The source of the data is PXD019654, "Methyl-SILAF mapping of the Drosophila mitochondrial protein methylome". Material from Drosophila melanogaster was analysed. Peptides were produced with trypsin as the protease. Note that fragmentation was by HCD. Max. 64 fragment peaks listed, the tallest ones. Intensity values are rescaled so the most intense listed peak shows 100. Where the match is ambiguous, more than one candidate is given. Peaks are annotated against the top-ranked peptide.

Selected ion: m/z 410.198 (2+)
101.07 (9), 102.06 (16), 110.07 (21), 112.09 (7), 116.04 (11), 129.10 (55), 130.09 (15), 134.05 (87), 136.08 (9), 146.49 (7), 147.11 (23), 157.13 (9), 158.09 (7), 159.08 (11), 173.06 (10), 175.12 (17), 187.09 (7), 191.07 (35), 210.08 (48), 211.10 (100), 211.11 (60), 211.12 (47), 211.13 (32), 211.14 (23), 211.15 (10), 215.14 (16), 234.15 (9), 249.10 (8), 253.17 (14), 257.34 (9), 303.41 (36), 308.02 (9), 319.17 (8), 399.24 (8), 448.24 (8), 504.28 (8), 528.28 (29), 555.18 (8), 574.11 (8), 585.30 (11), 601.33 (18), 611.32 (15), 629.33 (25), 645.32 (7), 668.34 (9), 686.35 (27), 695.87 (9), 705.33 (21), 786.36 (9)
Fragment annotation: 134.05 -> y1, 191.07 -> y2, 399.24 -> b3, 528.28 -> b4, 629.33 -> b5, 686.35 -> b6, 116.04 -> y1-18, 173.06 -> y2-18, 253.17 -> b2-17, 611.32 -> b5-18, 668.34 -> b6-18, 601.33 -> a5, 102.06 -> immonium E, 112.09 -> immonium R-17
Best match: LREETGD
Posterior probability: 95%
PTMs: none
Intensity explained: 31%
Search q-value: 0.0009
Observed mass: 818.381 Da
Order taken from the database: L1-E3